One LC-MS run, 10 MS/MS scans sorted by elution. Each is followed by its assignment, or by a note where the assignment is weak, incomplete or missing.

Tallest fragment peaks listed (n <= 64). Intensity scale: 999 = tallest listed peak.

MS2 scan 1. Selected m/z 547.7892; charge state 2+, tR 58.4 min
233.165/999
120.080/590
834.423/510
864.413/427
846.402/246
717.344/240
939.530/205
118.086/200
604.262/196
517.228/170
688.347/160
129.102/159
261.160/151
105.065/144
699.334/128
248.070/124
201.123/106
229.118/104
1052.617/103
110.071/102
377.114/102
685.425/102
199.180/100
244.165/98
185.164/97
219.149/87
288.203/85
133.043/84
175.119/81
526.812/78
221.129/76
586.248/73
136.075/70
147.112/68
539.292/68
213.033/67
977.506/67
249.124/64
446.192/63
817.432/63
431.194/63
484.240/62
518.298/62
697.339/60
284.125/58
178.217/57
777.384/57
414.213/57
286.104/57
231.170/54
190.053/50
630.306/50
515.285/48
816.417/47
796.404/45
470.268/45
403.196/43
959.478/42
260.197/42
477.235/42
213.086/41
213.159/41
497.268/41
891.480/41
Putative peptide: FISDKDASIV (low, 60%)
Peak labels: 118.086 is y1, 231.170 is y2, 834.423 is y8, 261.160 is b2, 777.384 is b7, 864.413 is b8, 977.506 is b9, 213.159 is y2-H2O, 816.417 is y8-H2O, 846.402 is b8-H2O, 959.478 is b9-H2O, 233.165 is a2, 201.123 is int. IS, 446.192 is int. SDKD, 120.080 is imm. F

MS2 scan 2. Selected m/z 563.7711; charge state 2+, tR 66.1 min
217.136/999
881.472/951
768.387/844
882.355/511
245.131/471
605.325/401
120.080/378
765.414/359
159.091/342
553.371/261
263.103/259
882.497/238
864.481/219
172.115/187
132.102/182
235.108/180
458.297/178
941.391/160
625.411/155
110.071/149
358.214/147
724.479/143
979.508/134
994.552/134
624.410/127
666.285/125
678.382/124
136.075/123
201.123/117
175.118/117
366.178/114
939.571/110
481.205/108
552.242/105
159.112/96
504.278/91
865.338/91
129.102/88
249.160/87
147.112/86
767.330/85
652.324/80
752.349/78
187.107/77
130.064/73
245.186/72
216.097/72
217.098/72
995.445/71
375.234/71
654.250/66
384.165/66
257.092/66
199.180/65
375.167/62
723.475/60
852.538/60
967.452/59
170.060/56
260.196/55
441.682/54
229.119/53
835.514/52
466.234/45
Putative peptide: DLHDANTDLI (high, 99%)
Cleavages seen: 8 of 9
Peak labels: 132.102 is y1, 245.186 is y2, 229.119 is b2, 366.178 is b3, 481.205 is b4, 552.242 is b5, 666.285 is b6, 767.330 is b7, 384.165 is b7²⁺, 882.355 is b8, 441.682 is b8²⁺, 995.445 is b9, 375.167 is b7-H2O²⁺, 865.338 is b8-NH3, 201.123 is a2, 967.452 is a9, 110.071 is imm. H

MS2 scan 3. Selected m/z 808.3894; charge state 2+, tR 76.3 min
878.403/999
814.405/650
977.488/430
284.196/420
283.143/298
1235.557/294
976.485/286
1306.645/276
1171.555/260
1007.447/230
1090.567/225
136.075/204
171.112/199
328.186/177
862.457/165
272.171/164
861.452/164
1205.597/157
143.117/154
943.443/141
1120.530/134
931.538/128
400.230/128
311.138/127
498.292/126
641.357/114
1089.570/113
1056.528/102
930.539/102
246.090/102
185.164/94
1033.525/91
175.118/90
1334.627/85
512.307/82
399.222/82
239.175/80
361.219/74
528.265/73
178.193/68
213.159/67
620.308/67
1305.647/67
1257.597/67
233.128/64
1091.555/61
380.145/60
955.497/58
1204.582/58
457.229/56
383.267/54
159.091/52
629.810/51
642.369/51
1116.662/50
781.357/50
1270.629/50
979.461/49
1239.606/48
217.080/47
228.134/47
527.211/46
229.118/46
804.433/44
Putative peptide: FYTDLN[+0.9840]GYQIQPR (high, 99%)
Cleavages seen: 9 of 12
Peak labels: 175.118 is y1, 272.171 is y2, 400.230 is y3, 804.433 is y6, 861.452 is y7, 976.485 is y8, 1089.570 is y9, 1204.582 is y10, 1305.647 is y11, 311.138 is b2, 527.211 is b4, 283.143 is a2, 136.075 is imm. Y, 862.457 is y7 13C

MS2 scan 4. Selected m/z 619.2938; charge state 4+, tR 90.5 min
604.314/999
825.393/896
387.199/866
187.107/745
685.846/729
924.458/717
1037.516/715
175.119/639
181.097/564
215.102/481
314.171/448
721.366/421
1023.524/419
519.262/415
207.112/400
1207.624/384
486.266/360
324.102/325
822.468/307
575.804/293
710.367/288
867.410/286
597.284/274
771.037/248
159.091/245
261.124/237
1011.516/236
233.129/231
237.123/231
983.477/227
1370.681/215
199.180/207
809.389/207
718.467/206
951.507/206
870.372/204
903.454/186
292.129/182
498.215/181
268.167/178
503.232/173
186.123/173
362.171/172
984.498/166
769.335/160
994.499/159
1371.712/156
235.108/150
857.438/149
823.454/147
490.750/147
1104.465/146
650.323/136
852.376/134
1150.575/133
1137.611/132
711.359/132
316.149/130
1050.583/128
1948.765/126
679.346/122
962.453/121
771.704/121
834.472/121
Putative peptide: YC[+57.0215]GKPYTYAYGLGLN[-17.0265]HFVPDR (medium, 70%)
Peak labels: 175.119 is y1, 387.199 is y3, 486.266 is y4, 867.410 is y7, 490.750 is y8²⁺, 1037.516 is y9, 519.262 is y9²⁺, 575.804 is y10²⁺, 1207.624 is y11, 604.314 is y11²⁺, 1370.681 is y12, 685.846 is y12²⁺, 721.366 is y13²⁺, 983.477 is y17²⁺, 771.037 is y20³⁺, 324.102 is b2, 769.335 is b6, 852.376 is b7-H2O, 825.393 is precursor³⁺, 186.123 is int. GK, 207.112 is int. YA-CO, 233.129 is int. PY-CO, 235.108 is int. YA, 261.124 is int. PY, 292.129 is int. AYG, 362.171 is int. PYT

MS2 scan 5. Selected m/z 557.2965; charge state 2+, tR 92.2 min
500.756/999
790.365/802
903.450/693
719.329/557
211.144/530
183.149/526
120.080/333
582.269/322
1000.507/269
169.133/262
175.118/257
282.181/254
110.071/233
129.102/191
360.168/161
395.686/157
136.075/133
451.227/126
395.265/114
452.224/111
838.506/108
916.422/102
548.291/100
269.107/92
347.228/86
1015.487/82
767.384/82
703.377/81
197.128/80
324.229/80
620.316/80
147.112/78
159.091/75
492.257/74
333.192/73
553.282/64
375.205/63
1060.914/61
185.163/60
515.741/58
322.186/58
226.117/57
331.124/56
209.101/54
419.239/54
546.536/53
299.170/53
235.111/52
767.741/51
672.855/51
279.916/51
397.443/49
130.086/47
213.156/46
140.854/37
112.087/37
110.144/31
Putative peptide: LPLAHMFER (high, 99%)
Cleavages seen: 7 of 8
Peak labels: 175.118 is y1, 451.227 is y3, 582.269 is y4, 719.329 is y5, 360.168 is y5²⁺, 790.365 is y6, 395.686 is y6²⁺, 903.450 is y7, 452.224 is y7²⁺, 1000.507 is y8, 500.756 is y8²⁺, 211.144 is b2, 324.229 is b3, 395.265 is b4, 183.149 is a2, 548.291 is precursor-H2O²⁺, 209.101 is int. AH, 269.107 is int. HM, 282.181 is int. PLA, 322.186 is int. LAH, 419.239 is int. PLAH, 110.071 is imm. H, 112.087 is imm. R-NH3, 120.080 is imm. F

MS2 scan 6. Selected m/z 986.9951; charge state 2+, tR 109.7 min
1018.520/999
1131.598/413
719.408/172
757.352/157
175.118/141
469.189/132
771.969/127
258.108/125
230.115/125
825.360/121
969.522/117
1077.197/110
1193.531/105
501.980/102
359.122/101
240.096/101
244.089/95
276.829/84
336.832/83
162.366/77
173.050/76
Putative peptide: QEIDENILPSDFGGTLPK (low, 60%)
Peak labels: 719.408 is y7, 1018.520 is y10, 1131.598 is y11, 258.108 is b2, 240.096 is b2-H2O, 469.189 is b4-NH3, 825.360 is b7-NH3, 230.115 is a2, 359.122 is int. DEN

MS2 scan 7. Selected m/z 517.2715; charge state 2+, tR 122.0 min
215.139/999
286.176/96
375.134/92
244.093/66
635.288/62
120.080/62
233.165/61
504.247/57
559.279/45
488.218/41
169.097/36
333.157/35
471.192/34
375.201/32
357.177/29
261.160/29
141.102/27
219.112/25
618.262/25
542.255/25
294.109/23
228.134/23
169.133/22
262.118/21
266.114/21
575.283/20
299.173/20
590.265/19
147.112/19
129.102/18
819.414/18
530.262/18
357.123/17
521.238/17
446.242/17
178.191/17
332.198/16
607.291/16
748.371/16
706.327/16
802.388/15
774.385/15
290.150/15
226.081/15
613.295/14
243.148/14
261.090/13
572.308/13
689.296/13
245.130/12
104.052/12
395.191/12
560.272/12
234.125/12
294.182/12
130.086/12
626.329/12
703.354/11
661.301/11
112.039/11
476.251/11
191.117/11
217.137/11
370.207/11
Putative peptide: FLNEMIAPV (high, 98%)
Cleavages seen: 6 of 8
Peak labels: 215.139 is y2, 286.176 is y3, 261.160 is b2, 375.201 is b3, 504.247 is b4, 635.288 is b5, 748.371 is b6, 819.414 is b7, 243.148 is b2-H2O, 618.262 is b5-NH3, 802.388 is b7-NH3, 233.165 is a2, 476.251 is a4, 607.291 is a5, 141.102 is int. AP-CO, 169.097 is int. AP, 217.137 is int. MI-CO, 226.081 is int. NE-H2O, 228.134 is int. LN, 244.093 is int. NE, 245.130 is int. MI, 261.090 is int. EM, 357.123 is int. NEM-H2O, 357.177 is int. LNE, 375.134 is int. NEM, 488.218 is int. LNEM, 104.052 is imm. M, 120.080 is imm. F

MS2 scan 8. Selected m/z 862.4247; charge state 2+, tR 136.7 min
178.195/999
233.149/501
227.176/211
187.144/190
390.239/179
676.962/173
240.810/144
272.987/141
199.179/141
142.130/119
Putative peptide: ILYMTDEVNDPSLTI (low, 60%)
Peak labels: 233.149 is y2, 227.176 is b2, 390.239 is b3, 199.179 is a2

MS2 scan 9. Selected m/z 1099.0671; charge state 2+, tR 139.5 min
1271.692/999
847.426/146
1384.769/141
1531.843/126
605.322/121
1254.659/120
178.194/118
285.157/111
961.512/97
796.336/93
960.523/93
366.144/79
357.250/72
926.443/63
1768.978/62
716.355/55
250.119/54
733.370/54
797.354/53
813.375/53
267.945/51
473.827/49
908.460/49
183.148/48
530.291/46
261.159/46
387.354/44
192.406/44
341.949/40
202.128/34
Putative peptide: GLNYSMFIPTLLNQGTTAQK (fairly high, 90%)
Cleavages seen: 8 of 19
Peak labels: 605.322 is y6, 733.370 is y7, 847.426 is y8, 960.523 is y9, 1271.692 is y12, 1384.769 is y13, 1531.843 is y14, 285.157 is b3, 813.375 is b7, 926.443 is b8, 530.291 is y5-H2O, 716.355 is y7-NH3, 1254.659 is y12-NH3, 796.336 is b7-NH3, 261.159 is int. FI

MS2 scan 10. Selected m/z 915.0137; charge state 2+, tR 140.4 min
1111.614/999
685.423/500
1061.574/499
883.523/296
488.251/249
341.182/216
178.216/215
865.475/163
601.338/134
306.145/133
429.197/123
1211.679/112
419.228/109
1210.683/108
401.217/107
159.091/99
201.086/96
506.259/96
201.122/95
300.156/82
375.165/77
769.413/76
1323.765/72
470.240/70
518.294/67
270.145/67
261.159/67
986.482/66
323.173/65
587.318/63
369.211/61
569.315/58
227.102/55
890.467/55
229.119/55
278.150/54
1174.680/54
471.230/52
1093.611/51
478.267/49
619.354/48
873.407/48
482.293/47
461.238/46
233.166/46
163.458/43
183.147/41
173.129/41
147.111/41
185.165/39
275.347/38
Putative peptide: IFLHEKLESLLLC[+57.0215]TL (low, 50%)
Peak labels: 506.259 is y4, 619.354 is y5, 1061.574 is y9, 261.159 is b2, 1210.683 is b10, 1323.765 is b11, 375.165 is y3-H2O, 488.251 is y4-H2O, 601.338 is y5-H2O, 233.166 is a2, 1211.679 is b10 13C

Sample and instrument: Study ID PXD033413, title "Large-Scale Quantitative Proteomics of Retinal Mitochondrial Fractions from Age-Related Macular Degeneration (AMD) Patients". The sample analysed here came from Homo sapiens. Experimental condition: material: retinal pigment epithelium, organelle-enriched fraction; clinical group: early AMD (Minnesota Grading System stage 2). The sample was digested using trypsin. Data were collected on Orbitrap Fusion Lumos.